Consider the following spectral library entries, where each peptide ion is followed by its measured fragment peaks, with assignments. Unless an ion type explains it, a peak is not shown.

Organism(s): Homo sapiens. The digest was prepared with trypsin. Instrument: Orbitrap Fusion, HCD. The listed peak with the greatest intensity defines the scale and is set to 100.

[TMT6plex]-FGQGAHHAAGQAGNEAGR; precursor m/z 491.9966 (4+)
101.071,18.6 (Q immonium)
110.071,66.4 (H immonium)
158.093,14.1 (y1-NH3)
175.119,23.9 (y1)
230.170,11.0 (tag ion)
232.140,45.6 (y2)
303.177,68.5 (y3)
414.220,17.0 (b6 2+)
431.222,14.4 (b11 3+)
432.220,46.1 (y4)
482.751,100.0 (b7 2+)
518.270,93.7 (b8 2+)
529.235,13.7 (y5-NH3)
546.263,47.0 (y5)
553.788,58.6 (b9 2+)
582.300,85.9 (b10 2+)
586.258,37.1 (y6-NH3)
603.285,88.4 (y6)
619.344,13.2 (b4)
646.328,64.1 (b11 2+)
657.295,19.1 (y7-NH3)
674.322,42.5 (y7)
690.378,34.5 (b5)
710.356,12.4 (b13 2+)
799.441,13.7 (a6)
827.438,84.6 (b6)
How sure: 0.99

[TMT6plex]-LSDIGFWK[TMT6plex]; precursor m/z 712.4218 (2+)
120.081,3.9 (F immonium)
159.092,5.2 (W immonium)
230.170,68.2 (tag ion)
315.259,18.3 (a1)
343.254,30.3 (b1)
376.276,36.4 (y1)
430.286,10.7 (b2)
545.313,100.0 (b3)
562.355,29.7 (y2)
658.398,20.0 (b4)
703.417,13.9 (precursor-H2O 2+)
709.425,12.5 (y3)
715.420,18.5 (b5)
766.446,44.3 (y4)
834.494,11.1 (a6)
862.488,23.5 (b6)
879.530,51.9 (y5)
994.558,10.2 (y6)
1020.576,3.9 (a7)
1048.568,11.6 (b7)
1081.589,34.6 (y7)
How sure: 0.99

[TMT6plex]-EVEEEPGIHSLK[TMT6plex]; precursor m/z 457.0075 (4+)
102.055,61.2 (E immonium)
110.071,36.7 (H immonium)
155.082,15.5 (int(PG))
225.098,7.1 (int(HS))
230.170,23.6 (tag ion)
241.082,19.0 (int(EE-H2O))
259.093,8.7 (int(EE))
268.166,6.0 (int(PGI))
327.541,15.2 (y7 3+)
331.218,10.1 (a1)
348.224,21.5 (y4-H2O 2+)
357.229,54.3 (y4 2+)
359.213,60.0 (b1)
376.276,56.7 (y1)
405.224,12.2 (int(PGIH))
430.286,20.4 (a2)
433.276,6.1 (y6-H2O 2+)
442.282,19.8 (y6 2+)
481.804,18.9 (y7-H2O 2+)
489.360,44.3 (y2)
490.808,98.7 (y7 2+)
546.324,18.1 (y8-H2O 2+)
559.330,17.5 (a3)
576.392,100.0 (y3)
587.324,95.9 (b3)
688.373,22.4 (a4)
698.358,8.7 (b4-H2O)
713.452,35.2 (y4)
716.367,89.7 (b4)
817.417,5.6 (a5)
845.410,12.5 (b5)
How sure: 0.99